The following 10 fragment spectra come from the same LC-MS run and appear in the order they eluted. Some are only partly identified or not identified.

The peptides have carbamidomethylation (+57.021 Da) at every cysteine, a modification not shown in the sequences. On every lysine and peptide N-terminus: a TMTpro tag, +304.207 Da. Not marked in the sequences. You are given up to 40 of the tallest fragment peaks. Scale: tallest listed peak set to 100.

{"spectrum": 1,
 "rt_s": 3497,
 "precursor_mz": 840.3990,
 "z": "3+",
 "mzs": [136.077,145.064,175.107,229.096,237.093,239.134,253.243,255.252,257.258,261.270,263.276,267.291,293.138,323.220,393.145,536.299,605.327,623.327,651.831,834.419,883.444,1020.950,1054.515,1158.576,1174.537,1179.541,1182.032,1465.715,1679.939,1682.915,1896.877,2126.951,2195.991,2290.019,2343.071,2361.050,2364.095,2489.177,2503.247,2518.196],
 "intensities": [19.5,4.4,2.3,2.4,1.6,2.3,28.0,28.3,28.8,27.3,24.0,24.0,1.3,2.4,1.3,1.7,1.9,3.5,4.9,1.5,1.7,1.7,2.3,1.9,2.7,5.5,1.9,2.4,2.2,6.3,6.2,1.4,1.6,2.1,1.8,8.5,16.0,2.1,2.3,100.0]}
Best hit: SSGSPYGGGYGSGGGSGGYGSRRF at M+1
How sure: low
Annotation:
- immonium Y, 136.077
- b3, 536.299
- b4-H2O, 605.327
- b4, 623.327
- b6, 883.444
- b9, 1054.515
- y23, 2126.951

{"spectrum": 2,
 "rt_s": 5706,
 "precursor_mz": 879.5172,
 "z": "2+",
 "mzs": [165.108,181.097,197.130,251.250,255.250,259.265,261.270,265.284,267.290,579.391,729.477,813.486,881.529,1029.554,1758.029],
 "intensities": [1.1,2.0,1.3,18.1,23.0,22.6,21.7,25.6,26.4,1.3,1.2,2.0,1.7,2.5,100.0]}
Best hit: PTIISESFQK
How sure: low
Annotation:
- b4, 729.477
- y4, 813.486
- y6, 1029.554
- precursor, 1758.029

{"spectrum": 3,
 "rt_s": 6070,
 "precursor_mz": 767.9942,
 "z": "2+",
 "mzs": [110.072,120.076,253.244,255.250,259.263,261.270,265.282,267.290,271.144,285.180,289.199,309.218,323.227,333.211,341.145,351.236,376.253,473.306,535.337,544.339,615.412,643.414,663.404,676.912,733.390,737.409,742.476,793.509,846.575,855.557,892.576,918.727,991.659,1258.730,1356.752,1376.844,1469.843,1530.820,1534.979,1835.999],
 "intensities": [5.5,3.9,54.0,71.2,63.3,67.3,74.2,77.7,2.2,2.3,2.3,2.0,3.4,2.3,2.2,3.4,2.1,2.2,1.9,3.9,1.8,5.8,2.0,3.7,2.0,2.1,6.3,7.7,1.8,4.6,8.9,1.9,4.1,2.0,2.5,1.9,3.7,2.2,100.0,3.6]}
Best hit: PAAVVLQTK
How sure: high
Precursor error: -0.1 ppm | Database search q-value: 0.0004
Annotation:
- b2, 473.306
- y2-NH3, 535.337
- b3, 544.339
- a4, 615.412
- b4, 643.414
- y3-NH3, 663.404
- b5, 742.476
- y4, 793.509
- b6, 855.557
- y5, 892.576
- y6, 991.659
- precursor, 1534.979

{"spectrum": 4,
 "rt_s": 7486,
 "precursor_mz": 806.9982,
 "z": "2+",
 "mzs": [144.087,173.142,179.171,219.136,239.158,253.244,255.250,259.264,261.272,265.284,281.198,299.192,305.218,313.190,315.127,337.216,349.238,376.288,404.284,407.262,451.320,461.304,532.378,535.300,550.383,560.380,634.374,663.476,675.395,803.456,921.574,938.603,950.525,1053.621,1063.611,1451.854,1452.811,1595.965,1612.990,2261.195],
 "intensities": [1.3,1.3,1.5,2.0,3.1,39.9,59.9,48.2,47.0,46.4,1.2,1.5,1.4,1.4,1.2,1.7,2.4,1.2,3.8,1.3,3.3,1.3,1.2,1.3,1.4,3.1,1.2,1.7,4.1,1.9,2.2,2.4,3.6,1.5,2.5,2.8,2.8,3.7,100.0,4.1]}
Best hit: VGVDQFLVK
How sure: high
Precursor error: -1.7 ppm | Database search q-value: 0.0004 | Specificity: one end was not made by the enzyme
Annotation:
- a1, 376.288
- b1, 404.284
- y1, 451.320
- b2, 461.304
- a3, 532.378
- y2, 550.383
- b3, 560.380
- y3, 663.476
- b4, 675.395
- b5, 803.456
- y5-NH3, 921.574
- y5, 938.603
- b6, 950.525
- y6, 1053.621
- b7, 1063.611
- precursor, 1612.990

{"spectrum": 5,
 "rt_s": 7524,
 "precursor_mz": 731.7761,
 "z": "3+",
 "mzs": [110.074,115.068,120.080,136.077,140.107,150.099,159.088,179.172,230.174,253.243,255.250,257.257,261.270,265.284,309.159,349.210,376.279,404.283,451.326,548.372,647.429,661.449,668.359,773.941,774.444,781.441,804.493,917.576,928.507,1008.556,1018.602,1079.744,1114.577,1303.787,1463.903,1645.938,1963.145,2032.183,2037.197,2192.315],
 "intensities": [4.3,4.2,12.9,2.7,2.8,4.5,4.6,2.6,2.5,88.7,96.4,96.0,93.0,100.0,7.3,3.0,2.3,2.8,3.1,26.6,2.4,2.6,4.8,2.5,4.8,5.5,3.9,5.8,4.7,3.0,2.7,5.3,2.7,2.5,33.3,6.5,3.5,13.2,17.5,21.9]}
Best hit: SFELFADKVPK
How sure: high
Precursor error: +1.7 ppm | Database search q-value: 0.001 | Specificity: one end was not made by the enzyme
Annotation:
- immonium F, 120.080
- y1, 451.326
- y2, 548.372
- y3, 647.429
- b3, 668.359
- b8++, 773.941
- b4, 781.441
- b5, 928.507
- y4, 1079.744
- b7, 1114.577
- b9, 1645.938

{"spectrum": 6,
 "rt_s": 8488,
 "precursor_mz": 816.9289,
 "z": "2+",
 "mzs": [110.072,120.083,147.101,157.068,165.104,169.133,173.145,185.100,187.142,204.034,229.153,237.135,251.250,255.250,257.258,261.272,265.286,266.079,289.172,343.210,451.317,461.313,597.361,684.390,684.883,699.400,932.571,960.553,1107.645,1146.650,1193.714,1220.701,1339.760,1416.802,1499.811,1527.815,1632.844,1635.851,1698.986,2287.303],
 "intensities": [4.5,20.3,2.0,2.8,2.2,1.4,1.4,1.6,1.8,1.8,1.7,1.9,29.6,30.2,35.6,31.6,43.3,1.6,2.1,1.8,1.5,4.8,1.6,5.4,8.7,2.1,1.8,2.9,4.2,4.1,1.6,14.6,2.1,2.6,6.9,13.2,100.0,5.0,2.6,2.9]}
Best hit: RPPSAFFLFCS
How sure: high
Precursor error: -1.4 ppm | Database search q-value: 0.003 | Specificity: one end was not made by the enzyme
Annotation:
- y2, 266.079
- b1, 461.313
- b9++, 684.390
- b6, 960.553
- b8, 1220.701
- a10, 1499.811
- b10, 1527.815
- precursor, 1632.844

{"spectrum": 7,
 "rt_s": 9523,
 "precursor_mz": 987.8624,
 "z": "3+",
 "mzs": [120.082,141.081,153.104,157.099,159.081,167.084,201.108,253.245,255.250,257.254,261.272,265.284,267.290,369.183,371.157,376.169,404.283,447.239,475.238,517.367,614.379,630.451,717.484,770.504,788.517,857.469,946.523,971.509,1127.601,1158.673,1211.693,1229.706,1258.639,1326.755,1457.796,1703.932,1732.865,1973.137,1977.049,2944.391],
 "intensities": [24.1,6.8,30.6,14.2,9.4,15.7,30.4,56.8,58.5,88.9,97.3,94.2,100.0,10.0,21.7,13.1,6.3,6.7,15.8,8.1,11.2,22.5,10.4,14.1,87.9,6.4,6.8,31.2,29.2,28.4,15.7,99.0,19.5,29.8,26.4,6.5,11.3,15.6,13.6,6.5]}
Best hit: VIISAPSADAPMFVMGVNQDKY
How sure: very high
Precursor error: +0.6 ppm | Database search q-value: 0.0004 | Specificity: one end was not made by the enzyme
Annotation:
- immonium F, 120.082
- int(PSAD), 371.157
- int(PMF), 376.169
- b1, 404.283
- int(PMFV), 475.238
- b2, 517.367
- y2, 614.379
- b3, 630.451
- b4, 717.484
- b5-H2O, 770.504
- b5, 788.517
- y4, 857.469
- y5, 971.509
- y7, 1127.601
- b9, 1158.673
- b10-H2O, 1211.693
- b10, 1229.706
- y8, 1258.639
- b11, 1326.755
- b12, 1457.796
- b14, 1703.932
- y12, 1732.865

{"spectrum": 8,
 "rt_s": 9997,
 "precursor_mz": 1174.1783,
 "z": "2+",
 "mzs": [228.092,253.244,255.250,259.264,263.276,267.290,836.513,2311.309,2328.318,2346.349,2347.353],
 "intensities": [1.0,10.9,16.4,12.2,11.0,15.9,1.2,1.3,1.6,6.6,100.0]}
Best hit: AVTFIGNSTAIQELFK
How sure: low
Annotation:
- b5, 836.513
- precursor, 2347.353

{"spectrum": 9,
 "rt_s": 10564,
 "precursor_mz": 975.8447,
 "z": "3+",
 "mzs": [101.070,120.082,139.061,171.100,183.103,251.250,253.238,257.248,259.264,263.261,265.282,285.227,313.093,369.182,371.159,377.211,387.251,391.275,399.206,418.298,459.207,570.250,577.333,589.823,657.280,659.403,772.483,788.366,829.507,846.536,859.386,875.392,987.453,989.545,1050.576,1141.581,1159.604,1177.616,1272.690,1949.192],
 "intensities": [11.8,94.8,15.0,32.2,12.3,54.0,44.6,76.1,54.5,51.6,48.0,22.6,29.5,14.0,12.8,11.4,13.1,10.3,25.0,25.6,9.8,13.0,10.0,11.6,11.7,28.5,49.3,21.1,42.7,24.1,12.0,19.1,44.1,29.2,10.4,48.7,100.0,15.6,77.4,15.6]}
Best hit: LPSGLGCSTILSPEGSAQFAAQIFGL
How sure: high
Precursor error: -5.3 ppm | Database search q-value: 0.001 | Specificity: one end was not made by the enzyme
Annotation:
- immonium Q, 101.070
- immonium F, 120.082
- b1, 418.298
- int(PEGSAQ), 570.250
- y5, 577.333
- b4, 659.403
- b5, 772.483
- b6, 829.507
- b7, 989.545
- b9-H2O, 1159.604
- b9, 1177.616
- b10-H2O, 1272.690

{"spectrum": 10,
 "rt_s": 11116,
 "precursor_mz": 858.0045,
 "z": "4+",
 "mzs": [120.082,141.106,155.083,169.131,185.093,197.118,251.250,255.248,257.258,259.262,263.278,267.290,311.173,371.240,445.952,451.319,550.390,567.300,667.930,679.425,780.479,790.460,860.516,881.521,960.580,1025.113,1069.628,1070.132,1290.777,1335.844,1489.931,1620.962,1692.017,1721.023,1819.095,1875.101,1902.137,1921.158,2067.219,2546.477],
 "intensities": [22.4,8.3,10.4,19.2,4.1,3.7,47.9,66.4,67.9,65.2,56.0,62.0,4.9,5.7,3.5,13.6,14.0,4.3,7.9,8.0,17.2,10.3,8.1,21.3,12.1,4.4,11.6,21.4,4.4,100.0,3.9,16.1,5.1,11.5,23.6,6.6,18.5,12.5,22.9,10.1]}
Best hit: VETGVLKPGMVVTFAPVNVTTEVK at M+1
How sure: moderate
Could also be: VETGVLKPGMVVTFAPVN(+0.98)VTTEVK [very low]
Annotation (top candidate):
- immonium F, 120.082
- int(PVN), 311.173
- y1, 451.319
- y2, 550.390
- y3, 679.425
- y4, 780.479
- b5, 790.460
- b11++, 860.516
- y5, 881.521
- b13++, 960.580
- b14-H2O++, 1025.113
- b15++, 1069.628
- b15++ 13C, 1070.132
- y9, 1290.777
- b7, 1335.844
- b9, 1489.931
- b10, 1620.962
- b12, 1819.095
- b13-H2O, 1902.137
- b14, 2067.219

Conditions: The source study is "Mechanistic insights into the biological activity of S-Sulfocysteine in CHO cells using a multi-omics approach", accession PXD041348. The sample is from Cricetulus griseus. Sample details: run type: fraction series; strain: CHO-K1 GS; material: cells; extract: tryptic peptides, high pH reversed-phase fraction; fraction: fraction 4. Digestion: trypsin. What were the spectra measured on? timsTOF Pro.